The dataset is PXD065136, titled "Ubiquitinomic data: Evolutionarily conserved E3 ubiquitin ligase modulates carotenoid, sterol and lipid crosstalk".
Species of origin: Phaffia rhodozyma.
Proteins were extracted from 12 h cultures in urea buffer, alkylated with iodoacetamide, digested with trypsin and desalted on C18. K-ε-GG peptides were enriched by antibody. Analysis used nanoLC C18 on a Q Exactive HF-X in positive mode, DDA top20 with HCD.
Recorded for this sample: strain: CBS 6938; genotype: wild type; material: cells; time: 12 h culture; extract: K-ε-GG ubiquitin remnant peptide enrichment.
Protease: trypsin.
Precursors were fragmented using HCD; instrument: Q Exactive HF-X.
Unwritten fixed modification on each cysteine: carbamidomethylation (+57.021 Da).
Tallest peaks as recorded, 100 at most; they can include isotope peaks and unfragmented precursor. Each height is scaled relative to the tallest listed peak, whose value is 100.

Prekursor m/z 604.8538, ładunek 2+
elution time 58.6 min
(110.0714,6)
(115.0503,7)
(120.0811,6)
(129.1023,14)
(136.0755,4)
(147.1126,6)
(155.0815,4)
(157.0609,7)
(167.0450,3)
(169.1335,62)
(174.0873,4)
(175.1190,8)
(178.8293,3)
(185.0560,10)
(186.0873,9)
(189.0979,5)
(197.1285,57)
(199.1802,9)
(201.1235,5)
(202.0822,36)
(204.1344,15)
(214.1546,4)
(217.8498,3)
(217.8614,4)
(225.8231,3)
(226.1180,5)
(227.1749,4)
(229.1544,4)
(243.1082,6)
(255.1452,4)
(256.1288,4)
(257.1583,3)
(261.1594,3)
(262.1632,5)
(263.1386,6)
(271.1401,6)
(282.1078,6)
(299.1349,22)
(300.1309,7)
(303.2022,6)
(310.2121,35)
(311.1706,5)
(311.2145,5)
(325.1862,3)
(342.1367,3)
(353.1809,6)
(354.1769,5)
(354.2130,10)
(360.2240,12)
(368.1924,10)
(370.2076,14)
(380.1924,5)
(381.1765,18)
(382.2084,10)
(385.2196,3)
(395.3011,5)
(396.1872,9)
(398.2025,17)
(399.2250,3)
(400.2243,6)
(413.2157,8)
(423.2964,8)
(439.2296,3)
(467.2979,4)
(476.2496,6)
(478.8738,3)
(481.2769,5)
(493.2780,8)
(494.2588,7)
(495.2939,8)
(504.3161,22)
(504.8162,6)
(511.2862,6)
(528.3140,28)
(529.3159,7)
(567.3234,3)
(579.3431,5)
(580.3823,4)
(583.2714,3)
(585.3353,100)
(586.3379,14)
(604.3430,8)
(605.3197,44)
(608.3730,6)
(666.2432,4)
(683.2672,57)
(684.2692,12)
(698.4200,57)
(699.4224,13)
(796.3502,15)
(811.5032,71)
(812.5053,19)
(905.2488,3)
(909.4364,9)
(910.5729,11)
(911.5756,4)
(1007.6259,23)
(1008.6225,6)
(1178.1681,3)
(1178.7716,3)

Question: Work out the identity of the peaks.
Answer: 585.3353 -> y(7), 811.5032 -> y(9), 169.1335 -> internal-PV-CO, 698.4200 -> y(8), 197.1285 -> internal-PV, 202.0822 -> b(2), 310.2121 -> internal-PVL, 528.3140 -> y(6), 1007.6259 -> y(11), 299.1349 -> b(3), 504.3161 -> y(11)^2+, 812.5053 -> y(9) iso1, 381.1765 -> b(4)-NH3, 398.2025 -> b(4), 204.1344 -> y(2), 129.1023 -> y(1)-H2O, 370.2076 -> a(4), 586.3379 -> y(7) iso1, 699.4224 -> y(8) iso1, 360.2240 -> y(4), 910.5729 -> y(10), 382.2084 -> internal-PAGVG, 185.0560 -> b(2)-NH3, 199.1802 -> internal-LL-CO, 423.2964 -> internal-PVLL, 493.2780 -> b(5)-H2O, 494.2588 -> b(5)-NH3, 529.3159 -> y(6) iso1, 511.2862 -> b(5), 504.8162 -> y(11)^2+ iso1, 271.1401 -> a(3), 303.2022 -> y(3), 282.1078 -> b(3)-NH3, 1008.6225 -> y(11) iso1, 147.1126 -> y(1), 226.1180 -> internal-GPA, 311.2145 -> internal-PVL iso1, 380.1924 -> b(4)-H2O, 311.1706 -> internal-NPV, 155.0815 -> internal-GP, 911.5756 -> y(10) iso1, 174.0873 -> a(2), 227.1749 -> internal-LL, 325.1862 -> internal-PAGV

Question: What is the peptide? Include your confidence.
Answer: SNPVLLGPAGVGK, near certain

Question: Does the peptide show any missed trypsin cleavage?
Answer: Count: 0.

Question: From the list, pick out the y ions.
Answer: y1, y2, y3, y4, y6, y7, y8, y9, y10 and y11.

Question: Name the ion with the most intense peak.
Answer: It is y(7) at m/z 585.3353: the last 7 residues (GPAGVGK), charge 1+.